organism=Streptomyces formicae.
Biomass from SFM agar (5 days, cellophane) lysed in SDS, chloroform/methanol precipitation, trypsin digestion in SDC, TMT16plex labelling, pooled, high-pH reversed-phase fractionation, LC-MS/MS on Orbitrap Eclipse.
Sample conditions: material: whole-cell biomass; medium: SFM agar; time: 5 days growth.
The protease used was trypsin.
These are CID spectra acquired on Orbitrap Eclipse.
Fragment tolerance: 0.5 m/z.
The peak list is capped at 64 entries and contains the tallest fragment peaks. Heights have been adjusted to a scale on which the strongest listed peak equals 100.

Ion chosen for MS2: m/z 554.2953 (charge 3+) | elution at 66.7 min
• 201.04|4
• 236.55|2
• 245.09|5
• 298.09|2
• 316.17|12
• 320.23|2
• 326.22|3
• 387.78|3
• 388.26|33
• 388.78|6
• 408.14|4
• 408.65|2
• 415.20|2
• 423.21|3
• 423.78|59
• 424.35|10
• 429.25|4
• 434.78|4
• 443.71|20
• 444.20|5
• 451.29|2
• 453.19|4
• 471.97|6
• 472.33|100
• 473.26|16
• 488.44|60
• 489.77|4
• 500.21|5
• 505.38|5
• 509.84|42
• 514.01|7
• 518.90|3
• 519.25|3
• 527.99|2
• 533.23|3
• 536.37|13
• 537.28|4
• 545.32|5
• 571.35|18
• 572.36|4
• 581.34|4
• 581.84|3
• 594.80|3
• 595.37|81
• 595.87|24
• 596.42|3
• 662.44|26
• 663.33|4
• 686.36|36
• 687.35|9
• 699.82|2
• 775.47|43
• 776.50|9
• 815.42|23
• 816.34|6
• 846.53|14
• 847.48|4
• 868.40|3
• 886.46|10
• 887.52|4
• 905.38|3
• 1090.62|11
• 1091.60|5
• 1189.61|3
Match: (+304.21)-DELLAEDVPAER - 0.99
Modified residues: a TMTpro tag on the N-terminus
Formula: C65[13C]7H118N16[15N]2O26
Explained intensity: 74%
Backbone bonds with an ion: 6 of 11
From protein: 5-oxoprolinase (KY5_1131c, A0A291Q354)
Residues: 531-542
Protein's organism: Streptomyces formicae
Order not shown by the fragments: D1-L3, P9-R12
Assignments: {"472.33": "y4", "595.37": "b8^2+", "488.44": "b6^2+", "423.78": "b5^2+", "775.47": "b4", "686.36": "y6", "388.26": "b4^2+", "662.44": "b3", "815.42": "y7", "443.71": "y8^2+", "571.35": "y5", "473.26": "y4 M+1", "846.53": "b5", "1090.62": "b7", "886.46": "y8", "776.50": "b4 M+1", "687.35": "y6 M+1", "816.34": "y7 M+1", "500.21": "y9^2+", "1091.60": "b7 M+1", "408.14": "y7^2+", "847.48": "b5 M+1", "663.33": "b3 M+1", "572.36": "y5 M+1", "887.52": "y8 M+1", "1189.61": "b8", "868.40": "y8-18"}